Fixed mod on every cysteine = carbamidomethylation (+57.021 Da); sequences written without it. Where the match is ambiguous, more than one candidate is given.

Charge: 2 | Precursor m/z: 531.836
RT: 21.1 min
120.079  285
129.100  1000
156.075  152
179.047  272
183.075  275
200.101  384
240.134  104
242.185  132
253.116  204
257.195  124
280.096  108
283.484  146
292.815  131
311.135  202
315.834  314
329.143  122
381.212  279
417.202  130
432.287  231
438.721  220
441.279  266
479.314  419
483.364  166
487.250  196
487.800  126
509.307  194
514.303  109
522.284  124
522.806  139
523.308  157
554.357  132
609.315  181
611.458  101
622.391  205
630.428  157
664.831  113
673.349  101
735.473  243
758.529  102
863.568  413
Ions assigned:
120.079 → F immonium
183.075 → b2-NH3
200.101 → b2
242.185 → internal KL
253.116 → y2
257.195 → internal KK
381.212 → y3
432.287 → y7^2+
441.279 → b4
479.314 → b8^2+
483.364 → internal KLLK
487.800 → y8-NH3^2+
509.307 → y4
554.357 → b5
622.391 → y5
735.473 → y6
863.568 → y7
Proposed peptides:
#1 AQKLLKKFS [99%]
Chemical formula: C50H87N13O12
Monoisotopic mass: 1061.6597 Da
Matched intensity: 48%
Backbone bonds with an ion: 7 of 8
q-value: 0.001
From protein: Extracellular glycoprotein lacritin (LACRT, Q9GZZ8)
Order not shown by the fragments: A1-Q2

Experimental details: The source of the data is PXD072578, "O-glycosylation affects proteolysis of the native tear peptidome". The specimen is from Homo sapiens. Experimental condition: material: tear fluid; extract: endogenous peptides (10 kDa filtrate). Undigested sample; no protease applied. Instrument and fragmentation method: Orbitrap Eclipse, HCD.